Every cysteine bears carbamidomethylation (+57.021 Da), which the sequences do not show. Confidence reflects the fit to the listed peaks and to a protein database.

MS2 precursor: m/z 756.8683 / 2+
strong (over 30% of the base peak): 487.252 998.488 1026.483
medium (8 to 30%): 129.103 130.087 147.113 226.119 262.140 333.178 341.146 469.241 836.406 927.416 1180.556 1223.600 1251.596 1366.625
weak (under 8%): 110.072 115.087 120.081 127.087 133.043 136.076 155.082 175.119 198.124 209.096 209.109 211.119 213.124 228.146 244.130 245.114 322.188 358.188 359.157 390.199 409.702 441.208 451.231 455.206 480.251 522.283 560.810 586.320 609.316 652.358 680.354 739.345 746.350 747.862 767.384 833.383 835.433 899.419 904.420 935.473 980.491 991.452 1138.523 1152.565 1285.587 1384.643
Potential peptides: {"ARFFSASCVPGADK": "99%"}
Modified residues: only the fixed ones; Chemical formula: C66H101N19O20S; Explained intensity: 89%; Taxon: Homo sapiens; Precursor neutral mass: 1511.722 Da; Order not shown by the fragments: A1-R2
Fragment matches: y1 (147.113), y2 (262.140), y3 (333.178), y4 (390.199), y5 (487.252), y6 (586.320), y7 (746.350), y8 (833.383), y9 (904.420), y10 (991.452), y11 (1138.523), y12 (1285.587), b2 (228.146), b4 (522.283), b5 (609.316), b6 (680.354), b7 (767.384), b8 (927.416), b9 (1026.483), b11 (1180.556), b12 (1251.596), b13 (1366.625), y1-H2O (129.103), y1-NH3 (130.087), y2-H2O (244.130), y2-NH3 (245.114), y5-H2O (469.241), b2-NH3 (211.119), b3-NH3 (358.188), b8-H2O 2+ (455.206), a6 (652.358), a8 (899.419), a9 (998.488), a11 (1152.565), a12 (1223.600), p-H2O 2+ (747.862), internal PG-CO (127.087), internal PG (155.082), internal PGA (226.119), internal PGAD (341.146), F immonium (120.081), C(cam) immonium (133.043)

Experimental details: The sample material stems from Homo sapiens. Conditions of this sample: material: stimulated saliva; extract: LysC and trypsin digest; method: nano-LC C18 reversed phase, Q Exactive HF, top12 DDA HCD. Fragmentation | HCD.